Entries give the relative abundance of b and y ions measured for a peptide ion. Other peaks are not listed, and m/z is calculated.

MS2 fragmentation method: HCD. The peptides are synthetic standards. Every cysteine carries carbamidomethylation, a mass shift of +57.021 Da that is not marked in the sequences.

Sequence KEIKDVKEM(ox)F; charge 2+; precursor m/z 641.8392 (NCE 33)
166.0863 Th / 278 y(1)
258.1448 Th / 333 b(2)
313.1216 Th / 444 y(2)
371.2289 Th / 832 b(3)
485.7820 Th / 222 b(8)++
499.3239 Th / 278 b(4)
559.2997 Th / 389 b(9)++
570.2592 Th / 638 y(4)
614.3508 Th / 278 b(5)
669.3276 Th / 583 y(5)
713.4192 Th / 500 b(6)
784.3546 Th / 666 y(6)
841.5142 Th / 305 b(7)
912.4495 Th / 999 y(7)
970.5568 Th / 389 b(8)
1025.5336 Th / 999 y(8)
1154.5762 Th / 361 y(9)

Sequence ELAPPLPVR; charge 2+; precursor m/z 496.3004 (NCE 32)
175.1190 Th / 70 y(1)
243.1339 Th / 190 b(2)
291.1921 Th / 150 y(5)++
314.1711 Th / 20 b(3)
339.7185 Th / 999 y(6)++
371.2401 Th / 160 y(3)
484.3242 Th / 60 y(4)
581.3770 Th / 729 y(5)
678.4297 Th / 679 y(6)
749.4669 Th / 240 y(7)

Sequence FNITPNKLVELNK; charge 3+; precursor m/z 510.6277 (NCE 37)
147.1128 Th / 270 y(1)
261.1557 Th / 509 y(2)
262.1186 Th / 999 b(2)
374.2398 Th / 310 y(3)
375.2027 Th / 50 b(3)
422.2686 Th / 40 y(7)++
476.2504 Th / 40 b(4)
479.2900 Th / 110 y(8)++
503.2824 Th / 340 y(4)
527.8164 Th / 619 y(9)++
578.3402 Th / 240 y(10)++
602.3508 Th / 420 y(5)
634.8823 Th / 10 y(11)++
691.9037 Th / 30 y(12)++
715.4349 Th / 330 y(6)
843.5298 Th / 180 y(7)
928.5251 Th / 20 b(8)
957.5728 Th / 130 y(8)
1054.6255 Th / 250 y(9)
1155.6732 Th / 50 y(10)